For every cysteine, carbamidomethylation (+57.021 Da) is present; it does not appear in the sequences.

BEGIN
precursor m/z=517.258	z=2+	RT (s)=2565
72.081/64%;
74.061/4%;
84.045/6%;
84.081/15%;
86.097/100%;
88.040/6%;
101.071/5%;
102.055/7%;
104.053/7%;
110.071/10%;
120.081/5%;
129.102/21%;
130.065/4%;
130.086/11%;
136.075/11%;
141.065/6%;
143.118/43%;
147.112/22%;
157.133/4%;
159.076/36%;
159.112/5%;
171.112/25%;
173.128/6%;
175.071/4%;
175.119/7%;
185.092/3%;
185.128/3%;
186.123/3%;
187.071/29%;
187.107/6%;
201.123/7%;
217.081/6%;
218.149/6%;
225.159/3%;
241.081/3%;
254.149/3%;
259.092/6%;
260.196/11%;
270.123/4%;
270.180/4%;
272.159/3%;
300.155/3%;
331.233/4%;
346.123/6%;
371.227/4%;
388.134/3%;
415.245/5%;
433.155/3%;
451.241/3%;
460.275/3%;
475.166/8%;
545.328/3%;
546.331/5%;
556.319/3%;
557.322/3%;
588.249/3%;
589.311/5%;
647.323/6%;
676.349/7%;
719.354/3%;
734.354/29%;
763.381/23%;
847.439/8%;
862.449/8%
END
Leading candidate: DALSEEEIK - confident
Calculated monoisotopic mass: 1032.4975 Da
Explained intensity: 49%
Neutral mass: 1032.501 Da
Order not shown by the fragments: D1-A2
Fragment ions:
imm(L/I): 86.10
a2: 159.08
b2: 187.07
y6: 734.35
y1: 147.11
y1-H2O: 129.10
imm(K-NH3): 84.08
y2: 260.20
y1-NH3: 130.09
internal-SEEE: 475.17
y7: 847.44
imm(E): 102.06
y5: 647.32
a1: 88.04
internal-SEE: 346.12
imm(E-H2O): 84.05
y3-H2O: 371.23
b3: 300.16
internal-EEE: 388.13
a3: 272.16
Another precursor seems to contribute: GLVSSEELAK, charge 2, m/z 516.78; its peaks: b2 171.11, y2 218.15, b3 270.18, y3 331.23, y4 460.28, y6 676.35, y7 763.38, y8 862.45

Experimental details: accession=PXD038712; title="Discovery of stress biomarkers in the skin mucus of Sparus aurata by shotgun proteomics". Sample species: Sparus aurata. For digestion, trypsin was used. Acquisition instrument: Q Exactive.